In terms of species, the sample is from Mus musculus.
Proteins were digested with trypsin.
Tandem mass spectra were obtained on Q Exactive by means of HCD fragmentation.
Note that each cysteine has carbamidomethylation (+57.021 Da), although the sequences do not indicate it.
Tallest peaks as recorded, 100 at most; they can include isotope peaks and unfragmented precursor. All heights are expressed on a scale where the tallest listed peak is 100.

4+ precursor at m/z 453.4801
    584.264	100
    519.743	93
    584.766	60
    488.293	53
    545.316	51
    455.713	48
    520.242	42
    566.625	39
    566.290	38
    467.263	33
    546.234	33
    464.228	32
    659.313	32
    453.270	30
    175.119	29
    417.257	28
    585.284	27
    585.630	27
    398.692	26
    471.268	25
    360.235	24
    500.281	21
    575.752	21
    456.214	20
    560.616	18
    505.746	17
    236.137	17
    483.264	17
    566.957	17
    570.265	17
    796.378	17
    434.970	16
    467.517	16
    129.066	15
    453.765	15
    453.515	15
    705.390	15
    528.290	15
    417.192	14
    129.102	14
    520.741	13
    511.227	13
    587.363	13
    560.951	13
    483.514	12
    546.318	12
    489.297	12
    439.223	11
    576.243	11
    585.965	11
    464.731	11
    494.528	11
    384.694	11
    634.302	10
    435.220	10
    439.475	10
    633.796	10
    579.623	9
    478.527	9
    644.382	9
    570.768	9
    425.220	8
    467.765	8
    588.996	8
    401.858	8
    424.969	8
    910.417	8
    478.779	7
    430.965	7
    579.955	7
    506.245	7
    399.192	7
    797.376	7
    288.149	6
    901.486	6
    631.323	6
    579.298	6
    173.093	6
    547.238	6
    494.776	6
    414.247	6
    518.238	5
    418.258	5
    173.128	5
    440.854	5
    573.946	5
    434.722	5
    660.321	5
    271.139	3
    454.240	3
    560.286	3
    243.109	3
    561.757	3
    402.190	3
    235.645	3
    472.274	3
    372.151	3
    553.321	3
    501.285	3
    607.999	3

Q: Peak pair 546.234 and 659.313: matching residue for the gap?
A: Gap of 113.079 observed, consistent with residue mass 113.084 for leucine or isoleucine (L/I).

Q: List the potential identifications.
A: {"RMEELHNQEVQK[GG]R": 0.99}

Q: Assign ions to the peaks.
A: 175.119 -> y1+, 243.109 -> int. NQ, 288.149 -> b2+, 372.151 -> int. NQE, 398.692 -> b6++, 399.192 -> b6++ 13C, 417.192 -> b3+, 417.257 -> y2+, 418.258 -> y2+ 13C, 455.713 -> b7++, 456.214 -> b7++ 13C, 511.227 -> b8-NH3++, 518.238 -> a4+, 519.743 -> b8++, 520.242 -> b8++ 13C, 520.741 -> b8++ 13C2, 528.290 -> y3-NH3+, 545.316 -> y3+, 546.234 -> b4+, 546.318 -> y3+ 13C, 547.238 -> b4+ 13C, 575.752 -> b9-NH3++, 584.264 -> b9++, 584.766 -> b9++ 13C, 631.323 -> a5+, 633.796 -> b10++, 634.302 -> b10++ 13C, 644.382 -> y4+, 659.313 -> b5+, 660.321 -> b5+ 13C, 796.378 -> b6+, 797.376 -> b6+ 13C, 901.486 -> y6+, 910.417 -> b7+